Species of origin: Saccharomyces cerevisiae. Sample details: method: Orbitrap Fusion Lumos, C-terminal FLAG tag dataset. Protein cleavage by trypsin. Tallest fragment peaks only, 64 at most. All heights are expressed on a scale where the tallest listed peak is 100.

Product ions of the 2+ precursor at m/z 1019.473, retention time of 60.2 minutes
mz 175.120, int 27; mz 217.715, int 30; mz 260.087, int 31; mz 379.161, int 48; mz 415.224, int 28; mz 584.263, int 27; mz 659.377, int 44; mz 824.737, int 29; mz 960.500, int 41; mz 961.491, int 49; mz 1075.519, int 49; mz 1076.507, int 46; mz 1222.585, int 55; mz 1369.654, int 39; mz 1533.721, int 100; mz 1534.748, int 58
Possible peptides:
1. SDGFVYFFDWDNGTLVR, probability 0.90
PTMs: none
Molecular formula: C96H128N22O28
Intensity explained: 41%
Cleavages seen: 7 of 16
From protein: Coatomer subunit beta' (SEC27, P41811)
Protein positions: 449-465
Peak assignments:
y1 175.12
y6 659.38
y8 960.50
y9 1075.52
y10 1222.59
y11 1369.65
b3 260.09